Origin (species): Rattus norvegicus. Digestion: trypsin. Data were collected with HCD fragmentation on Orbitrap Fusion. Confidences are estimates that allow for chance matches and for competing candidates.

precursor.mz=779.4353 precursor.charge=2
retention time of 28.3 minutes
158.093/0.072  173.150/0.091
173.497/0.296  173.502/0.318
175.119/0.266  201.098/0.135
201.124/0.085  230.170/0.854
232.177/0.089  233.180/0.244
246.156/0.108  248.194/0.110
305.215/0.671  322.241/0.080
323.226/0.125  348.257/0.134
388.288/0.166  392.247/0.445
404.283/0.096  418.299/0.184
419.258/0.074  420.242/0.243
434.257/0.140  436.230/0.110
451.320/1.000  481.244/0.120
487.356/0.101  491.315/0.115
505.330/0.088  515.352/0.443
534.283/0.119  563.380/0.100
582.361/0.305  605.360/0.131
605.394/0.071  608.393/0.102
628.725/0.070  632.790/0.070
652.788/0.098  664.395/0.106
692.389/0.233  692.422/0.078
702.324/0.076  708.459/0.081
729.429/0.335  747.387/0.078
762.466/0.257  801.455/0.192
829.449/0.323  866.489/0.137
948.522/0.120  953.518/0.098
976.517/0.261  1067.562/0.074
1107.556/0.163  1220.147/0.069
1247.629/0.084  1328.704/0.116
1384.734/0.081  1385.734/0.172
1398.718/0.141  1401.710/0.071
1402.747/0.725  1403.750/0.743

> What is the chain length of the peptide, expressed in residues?
Length: 8 residues.

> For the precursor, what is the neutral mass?
Subtract 1.00728 from the m/z and multiply the result by 2: 1556.856 Da.

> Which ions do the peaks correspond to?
{"y1": 451.320, "y2": 582.361, "y3": 729.429, "y4": 866.489, "y5": 953.518, "y6": 1067.562, "y6^2": 534.283, "b1": 392.247, "b2": 491.315, "b3": 605.360, "b4": 692.389, "b5": 829.449, "b6": 976.517, "b7": 1107.556, "a4": 664.395, "a5": 801.455, "a6": 948.522, "tag ion": 305.215}

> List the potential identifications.
[TMTpro]-SVNSHFMK[TMTpro] 0.99

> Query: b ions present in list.
b1, b2, b3, b4, b5, b6 and b7.